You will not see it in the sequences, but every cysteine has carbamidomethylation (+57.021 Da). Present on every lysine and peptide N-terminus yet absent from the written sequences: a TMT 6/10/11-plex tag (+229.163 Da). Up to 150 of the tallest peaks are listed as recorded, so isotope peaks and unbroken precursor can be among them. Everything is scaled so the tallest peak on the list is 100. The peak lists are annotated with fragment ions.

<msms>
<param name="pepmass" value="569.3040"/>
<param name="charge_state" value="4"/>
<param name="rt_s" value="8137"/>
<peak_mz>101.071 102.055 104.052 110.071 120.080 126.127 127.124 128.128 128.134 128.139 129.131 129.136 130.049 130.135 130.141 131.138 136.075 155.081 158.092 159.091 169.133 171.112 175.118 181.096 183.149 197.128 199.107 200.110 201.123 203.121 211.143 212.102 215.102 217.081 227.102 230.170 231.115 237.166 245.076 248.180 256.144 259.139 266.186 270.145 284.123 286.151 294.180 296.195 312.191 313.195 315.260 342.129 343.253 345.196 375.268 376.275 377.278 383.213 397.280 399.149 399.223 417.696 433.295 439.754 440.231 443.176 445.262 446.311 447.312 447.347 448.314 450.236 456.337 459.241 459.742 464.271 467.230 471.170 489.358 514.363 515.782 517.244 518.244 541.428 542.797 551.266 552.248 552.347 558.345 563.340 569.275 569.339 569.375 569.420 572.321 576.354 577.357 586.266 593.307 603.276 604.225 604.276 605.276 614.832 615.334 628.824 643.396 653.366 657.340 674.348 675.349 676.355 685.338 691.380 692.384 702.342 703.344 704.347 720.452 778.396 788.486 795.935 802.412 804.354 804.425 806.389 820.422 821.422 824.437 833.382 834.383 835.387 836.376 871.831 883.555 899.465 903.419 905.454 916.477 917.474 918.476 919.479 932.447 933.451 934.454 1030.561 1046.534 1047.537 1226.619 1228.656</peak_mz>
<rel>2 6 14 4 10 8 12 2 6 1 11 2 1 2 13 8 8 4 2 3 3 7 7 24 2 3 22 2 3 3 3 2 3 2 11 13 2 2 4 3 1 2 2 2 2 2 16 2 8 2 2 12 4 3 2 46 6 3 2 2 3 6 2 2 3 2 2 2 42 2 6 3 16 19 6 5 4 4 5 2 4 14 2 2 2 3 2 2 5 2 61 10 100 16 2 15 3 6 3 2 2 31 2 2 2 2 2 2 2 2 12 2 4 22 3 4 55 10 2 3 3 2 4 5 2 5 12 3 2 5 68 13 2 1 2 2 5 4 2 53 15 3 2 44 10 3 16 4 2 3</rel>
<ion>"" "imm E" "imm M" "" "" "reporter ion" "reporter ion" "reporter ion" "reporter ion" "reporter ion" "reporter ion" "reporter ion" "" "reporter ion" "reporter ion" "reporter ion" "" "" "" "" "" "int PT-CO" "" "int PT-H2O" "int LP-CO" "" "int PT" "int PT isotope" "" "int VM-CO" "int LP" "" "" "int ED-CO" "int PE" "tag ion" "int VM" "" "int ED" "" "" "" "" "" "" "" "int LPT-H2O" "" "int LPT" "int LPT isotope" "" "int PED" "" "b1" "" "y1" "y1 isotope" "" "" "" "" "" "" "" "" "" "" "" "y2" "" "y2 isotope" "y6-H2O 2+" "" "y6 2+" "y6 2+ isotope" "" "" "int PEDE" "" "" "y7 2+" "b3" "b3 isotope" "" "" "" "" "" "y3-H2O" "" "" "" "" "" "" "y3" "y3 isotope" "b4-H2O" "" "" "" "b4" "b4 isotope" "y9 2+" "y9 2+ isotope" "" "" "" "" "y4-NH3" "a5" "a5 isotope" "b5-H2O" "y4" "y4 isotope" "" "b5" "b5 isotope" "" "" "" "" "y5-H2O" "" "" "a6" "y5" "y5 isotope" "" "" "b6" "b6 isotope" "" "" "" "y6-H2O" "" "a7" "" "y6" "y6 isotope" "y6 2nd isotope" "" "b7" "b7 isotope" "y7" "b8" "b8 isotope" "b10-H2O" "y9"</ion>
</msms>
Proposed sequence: DGDSVMVLPTIPEDEAK
P(correct): 0.99
Lower-ranked matches: n/a
Mods: only the fixed ones; Elemental formula: C93[13C]8H166N20[15N]2O34S; Calculated monoisotopic mass: 2273.1867 Da; Intensity explained: 67%; Cleavages seen: 14 of 16; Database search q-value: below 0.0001; Protein: Peroxiredoxin-6 (PRDX6, A0ABI7WE97); Order not fixed by the main ion series: G2-D3, P9-T10

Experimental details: The biological material was derived from Felis catus. Conditions of this sample: material: kidney cortex. For digestion, trypsin was used. Run on Orbitrap Fusion Lumos.